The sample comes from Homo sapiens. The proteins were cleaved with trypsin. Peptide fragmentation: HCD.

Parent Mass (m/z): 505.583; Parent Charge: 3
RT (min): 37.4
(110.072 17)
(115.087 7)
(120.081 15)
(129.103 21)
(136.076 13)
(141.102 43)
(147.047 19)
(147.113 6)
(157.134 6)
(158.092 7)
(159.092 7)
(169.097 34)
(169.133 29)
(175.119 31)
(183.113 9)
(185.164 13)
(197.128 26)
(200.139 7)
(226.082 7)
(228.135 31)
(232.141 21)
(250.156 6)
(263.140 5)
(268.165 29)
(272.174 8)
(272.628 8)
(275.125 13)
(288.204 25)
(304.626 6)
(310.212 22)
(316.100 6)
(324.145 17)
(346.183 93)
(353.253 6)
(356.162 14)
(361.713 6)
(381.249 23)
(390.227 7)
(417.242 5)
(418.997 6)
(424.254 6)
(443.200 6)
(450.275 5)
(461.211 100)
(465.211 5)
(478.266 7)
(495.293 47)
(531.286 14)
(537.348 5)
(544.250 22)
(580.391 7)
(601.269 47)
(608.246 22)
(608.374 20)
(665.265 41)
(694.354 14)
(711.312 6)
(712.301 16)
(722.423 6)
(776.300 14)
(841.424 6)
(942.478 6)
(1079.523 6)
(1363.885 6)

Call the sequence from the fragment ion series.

From precursor m/z 505.583 and charge 3+, the neutral mass comes to 1513.727 Da.

y-ion series, C-terminus onward, starting at 19.018 (water plus a proton):
y1 175.119: +156.101 = R
y2 232.141: +57.022 = G
y3 346.183: +114.042 = N
y4 461.211: +115.028 = D
y5 608.246: +147.035 = M(+15.99)
y6 665.265: +57.019 = G
Mass difference, last y ion to MH+: 849.47 = an unread stretch

b ladder as read from the N-terminus, with a proton (1.007) as the base:
b2 169.097: +168.090 = maybe A + P; order not shown
b3 268.165: +99.068 = V
b4 381.249: +113.084 = L/I
b5 495.293: +114.044 = N
b6 608.374: +113.081 = L/I
b7 722.423: +114.049 = N

Joining the ladders at b 722.423 and y 665.265: 128.05 = Q

These steps get as far as <gap 168.090>VLNLNQGM[+15.9949]DNGR, leaving the gaps open. Mass does not tell L from I, so L stands for either.

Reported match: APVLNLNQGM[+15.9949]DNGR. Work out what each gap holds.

- AP: calculated 168.090, observed 168.090
Calculated mass 1513.731 Da; observed 1513.727 Da.

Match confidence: very strong, 99%
Ion assignments: 141.102 a(2) | 158.092 y(1)-NH3 | 169.097 b(2) | 169.133 int(PV-CO) | 175.119 y(1) | 197.128 int(PV) | 200.139 int(LN-CO) | 228.135 int(LN) | 232.141 y(2) | 250.156 b(3)-H2O | 268.165 b(3) | 272.628 y(5)-CH4SO++ | 304.626 y(5)++ | 310.212 int(PVL) | 346.183 y(3) | 353.253 a(4) | 381.249 b(4) | 424.254 int(PVLN) | 443.200 y(4)-H2O | 461.211 y(4) | 478.266 b(5)-NH3 | 495.293 b(5) | 544.250 y(5)-CH4SO | 601.269 y(6)-CH4SO | 608.246 y(5) | 608.374 b(6) | 665.265 y(6) | 722.423 b(7) | 776.300 y(7)-NH3